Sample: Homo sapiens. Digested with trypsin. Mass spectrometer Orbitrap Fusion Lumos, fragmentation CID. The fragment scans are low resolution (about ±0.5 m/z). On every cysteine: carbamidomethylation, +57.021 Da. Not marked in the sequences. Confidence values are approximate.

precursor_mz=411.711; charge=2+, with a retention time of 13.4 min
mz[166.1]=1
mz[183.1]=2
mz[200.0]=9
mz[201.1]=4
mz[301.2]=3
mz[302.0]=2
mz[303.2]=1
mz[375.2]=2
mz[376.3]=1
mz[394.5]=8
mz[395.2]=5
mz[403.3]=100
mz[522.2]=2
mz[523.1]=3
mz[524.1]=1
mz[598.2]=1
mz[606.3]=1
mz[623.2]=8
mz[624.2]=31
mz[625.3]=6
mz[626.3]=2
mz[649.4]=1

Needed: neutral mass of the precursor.
Neutral mass: 821.407 Da; formula: (m/z − 1.00728) × 2.

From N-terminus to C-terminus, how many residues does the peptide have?
Residue count: 7.

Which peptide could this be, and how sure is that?
1. AQTFAER - 99%

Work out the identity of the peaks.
{"183.1": "b(2)-NH3", "200.0": "b(2)", "301.2": "b(3)", "522.2": "y(4)", "623.2": "y(5)"}

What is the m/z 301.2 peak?
That peak, m/z 301.2, is b(3): the first 3 residues (AQT), charge 1+.

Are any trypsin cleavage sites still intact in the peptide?
The peptide contains none.

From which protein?
NMDA receptor synaptonuclear signaling and neuronal migration factor (NSMF, Q6X4W1), residues 276 to 282.

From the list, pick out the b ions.
b2 and b3.